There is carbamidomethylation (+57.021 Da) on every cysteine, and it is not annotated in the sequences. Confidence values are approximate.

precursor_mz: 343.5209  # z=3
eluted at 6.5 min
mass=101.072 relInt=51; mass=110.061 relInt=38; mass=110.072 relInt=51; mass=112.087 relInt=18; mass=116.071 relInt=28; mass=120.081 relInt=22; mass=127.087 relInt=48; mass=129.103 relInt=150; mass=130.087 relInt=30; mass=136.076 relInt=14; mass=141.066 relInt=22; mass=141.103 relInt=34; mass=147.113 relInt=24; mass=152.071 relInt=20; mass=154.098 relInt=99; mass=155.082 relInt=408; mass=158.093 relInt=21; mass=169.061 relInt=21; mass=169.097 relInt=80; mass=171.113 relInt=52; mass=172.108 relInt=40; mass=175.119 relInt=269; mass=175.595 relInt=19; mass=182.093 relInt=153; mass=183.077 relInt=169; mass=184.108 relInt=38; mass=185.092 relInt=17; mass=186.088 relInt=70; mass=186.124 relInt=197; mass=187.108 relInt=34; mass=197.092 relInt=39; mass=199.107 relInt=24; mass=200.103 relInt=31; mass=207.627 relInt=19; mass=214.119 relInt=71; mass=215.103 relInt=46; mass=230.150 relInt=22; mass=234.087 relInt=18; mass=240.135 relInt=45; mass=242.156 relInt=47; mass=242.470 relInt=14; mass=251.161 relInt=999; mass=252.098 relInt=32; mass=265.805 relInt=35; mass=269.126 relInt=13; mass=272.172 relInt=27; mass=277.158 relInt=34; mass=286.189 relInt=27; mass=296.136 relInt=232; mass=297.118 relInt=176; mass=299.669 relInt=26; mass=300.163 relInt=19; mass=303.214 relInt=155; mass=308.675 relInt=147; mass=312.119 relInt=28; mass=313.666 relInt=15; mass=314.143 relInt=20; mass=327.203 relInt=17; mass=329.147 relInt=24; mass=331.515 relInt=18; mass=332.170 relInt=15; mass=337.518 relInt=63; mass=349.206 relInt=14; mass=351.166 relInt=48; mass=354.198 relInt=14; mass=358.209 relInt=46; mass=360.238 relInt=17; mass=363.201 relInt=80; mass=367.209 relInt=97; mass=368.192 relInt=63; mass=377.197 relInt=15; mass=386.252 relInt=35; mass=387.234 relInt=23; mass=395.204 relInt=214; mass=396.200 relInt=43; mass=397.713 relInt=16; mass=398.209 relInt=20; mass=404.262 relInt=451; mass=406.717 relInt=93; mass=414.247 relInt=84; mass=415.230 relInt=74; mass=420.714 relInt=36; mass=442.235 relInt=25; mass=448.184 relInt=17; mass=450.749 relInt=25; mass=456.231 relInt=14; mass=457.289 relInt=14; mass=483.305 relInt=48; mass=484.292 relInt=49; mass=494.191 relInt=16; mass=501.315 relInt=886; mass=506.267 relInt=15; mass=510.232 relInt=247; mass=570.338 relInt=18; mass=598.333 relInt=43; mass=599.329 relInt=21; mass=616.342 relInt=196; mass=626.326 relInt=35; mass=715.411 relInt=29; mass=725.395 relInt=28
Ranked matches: {"QANVDPTKR": "99%"}
Modified residues: none
Chemical formula: C42H73N15O15
Monoisotopic mass: 1027.5411 Da
Protein's organism: Plasmodium falciparum
Residues whose order the peaks leave open: none
Labelled peaks: 175.119 y(1), 303.214 y(2), 404.262 y(3), 501.315 y(4), 251.161 y(4)^2, 616.342 y(5), 308.675 y(5)^2, 715.411 y(6), 358.209 y(6)^2, 415.230 y(7)^2, 277.158 y(7)^3, 450.749 y(8)^2, 200.103 b(2), 314.143 b(3), 158.093 y(1)-NH3, 286.189 y(2)-NH3, 386.252 y(3)-H2O, 387.234 y(3)-NH3, 483.305 y(4)-H2O, 484.292 y(4)-NH3, 242.156 y(4)-H2O^2, 598.333 y(5)-H2O, 299.669 y(5)-H2O^2, 300.163 y(5)-NH3^2, 349.206 y(6)-H2O^2, 406.717 y(7)-NH3^2, 442.235 y(8)-NH3^2, 182.093 b(2)-H2O, 183.077 b(2)-NH3, 296.136 b(3)-H2O, 297.118 b(3)-NH3, 395.204 b(4)-H2O, 510.232 b(5)-H2O, 101.072 a(1), 172.108 a(2), 337.518 precursor-H2O^3, 171.113 int PT-CO, 186.088 int AN, 186.124 int NV-CO, 187.108 int VD-CO, 199.107 int PT, 214.119 int NV, 215.103 int VD, 230.150 int TK, 327.203 int PTK, 329.147 int NVD, 112.087 immonium R-NH3

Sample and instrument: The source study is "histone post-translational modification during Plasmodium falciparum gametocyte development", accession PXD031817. Sample organism: Plasmodium falciparum 3D7. Sample conditions: strain: 3D7; material: gametocytes; extract: acid-extracted histones, in-gel digest. The digestion used trypsin. Recorded on Q Exactive Plus.